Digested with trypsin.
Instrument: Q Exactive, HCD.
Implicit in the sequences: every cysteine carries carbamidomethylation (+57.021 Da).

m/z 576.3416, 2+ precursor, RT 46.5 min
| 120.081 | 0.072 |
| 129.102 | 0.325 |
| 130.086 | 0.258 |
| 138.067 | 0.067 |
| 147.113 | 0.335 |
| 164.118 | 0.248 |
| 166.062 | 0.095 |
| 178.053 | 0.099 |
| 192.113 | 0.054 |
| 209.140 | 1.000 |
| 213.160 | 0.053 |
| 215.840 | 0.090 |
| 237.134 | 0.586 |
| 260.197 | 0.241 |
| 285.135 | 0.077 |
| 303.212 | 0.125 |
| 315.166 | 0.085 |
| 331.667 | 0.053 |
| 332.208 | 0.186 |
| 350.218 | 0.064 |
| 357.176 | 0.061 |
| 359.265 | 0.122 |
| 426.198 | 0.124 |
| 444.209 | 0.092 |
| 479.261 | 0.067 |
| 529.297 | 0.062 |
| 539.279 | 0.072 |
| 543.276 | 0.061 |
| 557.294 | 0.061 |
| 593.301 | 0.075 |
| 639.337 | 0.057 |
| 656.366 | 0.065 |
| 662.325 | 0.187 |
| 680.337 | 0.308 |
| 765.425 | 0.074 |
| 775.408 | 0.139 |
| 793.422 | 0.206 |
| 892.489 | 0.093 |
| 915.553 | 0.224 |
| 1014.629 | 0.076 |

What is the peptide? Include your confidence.
HVLENSLVLK (almost certain, 99%)

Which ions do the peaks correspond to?
129.102 (y1-H2O); 130.086 (y1-NH3); 147.113 (y1); 209.140 (a2); 213.160 (internal VL); 237.134 (b2); 260.197 (y2); 315.166 (internal NSL); 331.667 (b6-H2O^2+); 332.208 (b3-H2O); 350.218 (b3); 357.176 (internal LEN); 359.265 (y3); 444.209 (internal LENS); 479.261 (b4); 593.301 (b5); 662.325 (b6-H2O); 680.337 (b6); 765.425 (a7); 775.408 (b7-H2O); 793.422 (b7); 892.489 (b8); 915.553 (y8); 1014.629 (y9)

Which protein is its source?
Major urinary protein 11 (Mup11, P04938), residues 65 to 74 (shared; other genes: 10).

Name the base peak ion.
The peak at m/z 209.140 belongs to a2, i.e. the first 2 residues (HV), charge 1+, minus CO.

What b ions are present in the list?
b2, b3, b4, b5, b6, b7 and b8.

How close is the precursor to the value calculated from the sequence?
By calculation the m/z is 576.3428, which means an error of -2.0 ppm.